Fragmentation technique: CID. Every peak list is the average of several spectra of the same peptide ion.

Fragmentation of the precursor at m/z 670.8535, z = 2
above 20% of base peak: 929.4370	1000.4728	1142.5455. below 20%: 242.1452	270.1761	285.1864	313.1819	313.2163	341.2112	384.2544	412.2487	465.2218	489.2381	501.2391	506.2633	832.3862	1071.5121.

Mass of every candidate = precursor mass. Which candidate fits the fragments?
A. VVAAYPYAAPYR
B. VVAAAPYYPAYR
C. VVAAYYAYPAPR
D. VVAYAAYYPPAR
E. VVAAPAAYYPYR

The peptide is VVAAAPYYPAYR (B). The b and y ions that match come to 6 for A, 10 for B, 5 for C, 3 for D and 6 for E.

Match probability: 99%
Fragment matches: y7 at 929.4370 | y8 at 1000.4728 | y10 at 1142.5455 | y4 at 506.2633 | y9 at 1071.5121 | b4 at 341.2112 | y7++ at 465.2218 | b3 at 270.1761 | VAAA internal at 313.1819 | y6 at 832.3862 | b5 at 412.2487 | VAA internal at 242.1452 | y4-NH3 at 489.2381 | a5 at 384.2544 | a4 at 313.2163